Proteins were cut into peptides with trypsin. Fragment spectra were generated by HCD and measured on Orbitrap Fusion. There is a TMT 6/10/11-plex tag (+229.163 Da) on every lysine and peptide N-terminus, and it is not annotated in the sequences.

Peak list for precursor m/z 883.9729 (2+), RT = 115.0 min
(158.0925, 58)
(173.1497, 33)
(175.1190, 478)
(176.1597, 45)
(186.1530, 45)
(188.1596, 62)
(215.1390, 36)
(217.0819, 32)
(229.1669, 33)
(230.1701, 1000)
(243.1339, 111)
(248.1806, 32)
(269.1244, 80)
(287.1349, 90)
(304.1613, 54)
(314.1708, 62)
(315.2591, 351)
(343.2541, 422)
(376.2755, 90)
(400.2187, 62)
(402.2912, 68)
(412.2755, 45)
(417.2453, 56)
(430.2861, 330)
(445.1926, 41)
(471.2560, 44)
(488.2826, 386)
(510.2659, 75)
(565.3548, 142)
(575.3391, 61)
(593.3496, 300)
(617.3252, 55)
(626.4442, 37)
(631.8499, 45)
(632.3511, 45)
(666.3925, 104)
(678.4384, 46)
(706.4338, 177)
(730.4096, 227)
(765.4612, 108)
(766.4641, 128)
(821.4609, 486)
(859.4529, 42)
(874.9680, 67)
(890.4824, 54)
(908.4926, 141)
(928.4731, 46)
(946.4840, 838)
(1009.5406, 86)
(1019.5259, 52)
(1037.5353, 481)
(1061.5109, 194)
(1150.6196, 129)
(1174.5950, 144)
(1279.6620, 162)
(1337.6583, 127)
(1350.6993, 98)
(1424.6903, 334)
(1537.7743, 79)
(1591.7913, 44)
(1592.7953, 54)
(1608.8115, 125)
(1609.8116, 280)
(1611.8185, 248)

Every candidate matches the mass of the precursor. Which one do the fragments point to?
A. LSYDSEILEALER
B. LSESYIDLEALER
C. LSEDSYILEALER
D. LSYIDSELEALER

Candidate D: LSYIDSELEALER.

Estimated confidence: 99%
Explained peaks:
ion	m/z
y1-NH3	158.0925
y1	175.1190
int. EL-CO	215.1390
int. SE	217.0819
cleaved tag	230.1701
int. EL	243.1339
y2-NH3	287.1349
y2	304.1613
int. LEA	314.1708
a1	315.2591
b1	343.2541
y3-NH3	400.2187
a2	402.2912
b2-H2O	412.2755
y3	417.2453
b2	430.2861
int. IDSE	445.1926
y4-NH3	471.2560
y4	488.2826
a3	565.3548
b3-H2O	575.3391
b3	593.3496
y5	617.3252
a4	678.4384
b4	706.4338
y6	730.4096
b5	821.4609
y7	859.4529
precursor-H2O++	874.9680
b6-H2O	890.4824
b6	908.4926
y8-H2O	928.4731
y8	946.4840
a7	1009.5406
b7-H2O	1019.5259
b7	1037.5353
y9	1061.5109
b8	1150.6196
y10	1174.5950
b9	1279.6620
y11	1337.6583
b10	1350.6993
y12	1424.6903